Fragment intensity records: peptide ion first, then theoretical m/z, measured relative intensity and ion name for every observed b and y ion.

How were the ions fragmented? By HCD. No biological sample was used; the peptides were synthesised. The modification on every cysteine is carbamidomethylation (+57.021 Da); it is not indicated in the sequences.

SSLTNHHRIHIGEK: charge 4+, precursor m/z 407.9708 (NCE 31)
147.113 54 y1
175.071 31 b2
276.155 5 y2
333.177 39 y3
376.212 21 y9+++
414.227 11 y10+++
446.261 24 y4
447.909 69 y11+++
485.604 53 y12+++
495.286 47 y8++
514.615 28 y13+++
563.815 73 y9++
583.320 14 y5
620.837 47 y10++
671.360 100 y11++
677.360 8 b12++
727.902 5 y12++
852.505 4 y7
989.564 11 y8

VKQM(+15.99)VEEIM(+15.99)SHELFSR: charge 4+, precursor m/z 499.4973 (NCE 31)
175.119 71 y1
228.171 16 b2
252.136 17 b4++
394.706 52 y6++
409.219 22 y3
438.222 23 y7++
503.265 54 b4
511.740 57 y8++
522.303 57 y4
568.282 78 y9++
602.333 21 b5
632.638 100 y15+++
632.803 76 y10++
651.346 64 y5
697.324 49 y11++
788.405 50 y6
875.437 70 y7

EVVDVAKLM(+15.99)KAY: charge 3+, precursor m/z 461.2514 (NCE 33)
182.081 45 y1
229.118 16 b2
253.118 22 y2
381.213 20 y3
385.217 25 y6++
420.736 52 y7++
470.270 43 y8++
527.784 100 y9++
577.318 35 y10++
641.333 25 y5
769.428 17 y6
840.465 29 y7
939.533 4 y8
1054.560 3 y9

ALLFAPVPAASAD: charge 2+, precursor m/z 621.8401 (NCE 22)
134.045 6 y1
185.128 16 b2
205.082 25 y2
292.114 15 y3
298.213 37 b3
363.151 9 y4
445.281 25 b4
516.318 49 b5
531.241 100 y6
613.371 5 b6
630.309 2 y7
712.439 48 b7
727.362 45 y8
798.399 29 y9
880.529 12 b9
945.468 9 y10
951.566 18 b10
1038.598 18 b11
1058.552 2 y11
1109.635 2 b12

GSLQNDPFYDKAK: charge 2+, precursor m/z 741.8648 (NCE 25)
145.061 1 b2
147.113 8 y1
218.150 11 y2
258.145 9 b3
346.245 14 y3
386.203 12 b4
386.205 12 y6++
434.732 2 y7++
461.272 11 y4
500.246 6 b5
549.267 1 y9++
613.296 20 y10++
615.273 35 b6
624.335 8 y5
633.293 1 b11++
668.812 1 b12++
669.838 24 y11++
712.326 1 b7
713.354 6 y12++
771.404 3 y6
859.394 3 b8
868.456 100 y7
983.483 17 y8
1022.458 3 b9
1097.526 34 y9
1137.485 4 b10
1225.585 8 y10
1265.580 2 b11
1336.617 4 b12
1338.669 1 y11

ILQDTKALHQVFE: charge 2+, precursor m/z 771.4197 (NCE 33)
148.060 14 y1
227.175 63 b2
295.129 61 y2
355.234 18 b3
394.197 4 y3
470.261 10 b4
510.795 33 b9++
522.256 9 y4
536.793 2 y9++
571.309 9 b5
574.825 100 b10++
594.306 2 y10++
624.359 25 b11++
658.336 9 y11++
659.315 27 y5
697.893 5 b12++
699.404 4 b6
714.878 12 y12++
770.441 20 b7
772.399 6 y6
843.436 8 y7
883.525 16 b8
971.531 9 y8
1020.584 36 b9
1072.579 14 y9
1148.642 9 b10
1187.605 18 y10
1247.711 5 b11
1315.664 13 y11
1428.748 3 y12